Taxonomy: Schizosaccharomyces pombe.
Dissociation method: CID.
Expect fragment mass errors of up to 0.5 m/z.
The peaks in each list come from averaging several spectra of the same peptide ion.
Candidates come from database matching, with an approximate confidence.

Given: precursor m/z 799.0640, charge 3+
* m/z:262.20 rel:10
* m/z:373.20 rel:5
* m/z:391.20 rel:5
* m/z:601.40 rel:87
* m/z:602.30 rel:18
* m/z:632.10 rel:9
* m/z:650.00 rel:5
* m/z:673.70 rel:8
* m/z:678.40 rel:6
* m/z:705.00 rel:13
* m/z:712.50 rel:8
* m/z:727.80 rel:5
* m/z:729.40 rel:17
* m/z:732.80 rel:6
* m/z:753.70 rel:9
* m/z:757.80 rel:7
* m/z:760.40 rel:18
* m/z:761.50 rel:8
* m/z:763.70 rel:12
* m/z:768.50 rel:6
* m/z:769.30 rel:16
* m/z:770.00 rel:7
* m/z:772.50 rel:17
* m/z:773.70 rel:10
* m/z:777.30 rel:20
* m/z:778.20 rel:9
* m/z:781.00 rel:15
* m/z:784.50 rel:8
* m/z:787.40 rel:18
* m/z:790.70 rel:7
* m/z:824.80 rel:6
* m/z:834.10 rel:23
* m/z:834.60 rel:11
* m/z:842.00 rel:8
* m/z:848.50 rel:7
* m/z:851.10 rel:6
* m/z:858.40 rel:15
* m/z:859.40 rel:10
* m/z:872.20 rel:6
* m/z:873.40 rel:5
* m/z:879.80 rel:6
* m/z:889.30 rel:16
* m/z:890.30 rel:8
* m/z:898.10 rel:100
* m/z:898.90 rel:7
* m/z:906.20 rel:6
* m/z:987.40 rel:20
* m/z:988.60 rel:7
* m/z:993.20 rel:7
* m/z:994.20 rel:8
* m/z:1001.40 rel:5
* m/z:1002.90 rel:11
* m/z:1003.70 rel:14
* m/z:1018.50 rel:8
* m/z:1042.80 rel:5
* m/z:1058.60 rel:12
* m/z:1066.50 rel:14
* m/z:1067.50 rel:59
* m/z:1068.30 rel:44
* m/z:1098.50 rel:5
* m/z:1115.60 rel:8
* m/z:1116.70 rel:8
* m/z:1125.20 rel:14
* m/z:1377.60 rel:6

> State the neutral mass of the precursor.
Taking the proton mass 1.00728 off the m/z and then multiplying by 3 gives 2394.170 Da.

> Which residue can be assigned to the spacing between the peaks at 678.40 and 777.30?
For a gap of 98.90, the match is valine (V), with residue mass 99.07.

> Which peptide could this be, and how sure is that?
QHAIEVVLQDFQEEQPLEDK (confidence 0.99)

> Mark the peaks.
262.20: y2, 373.20: y3-H2O, 391.20: y3, 601.40: y5, 602.30: y5 13C, 632.10: y10 2+ or b11-H2O 2+, 678.40: b6, 705.00: b12 2+, 729.40: y6, 753.70: y12 2+, 760.40: b7-NH3 or b13-H2O 2+, 769.30: b13 2+, 777.30: b7, 778.20: b7 13C, 834.10: b14 2+, 858.40: y7, 898.10: b15 2+, 987.40: y8, 988.60: y8 13C, 1002.90: b17 2+, 1018.50: b9, 1058.60: b18-H2O 2+, 1067.50: b18 2+, 1098.50: y9-NH3, 1125.20: b19 2+ or y19-H2O 2+, 1377.60: y11

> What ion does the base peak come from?
The ion b15 2+ accounts for m/z 898.10: the first 15 residues (QHAIEVVLQDFQEEQ), charge 2+.

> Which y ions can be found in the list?
y2, y3, y5, y6, y7, y8, y11 and y12.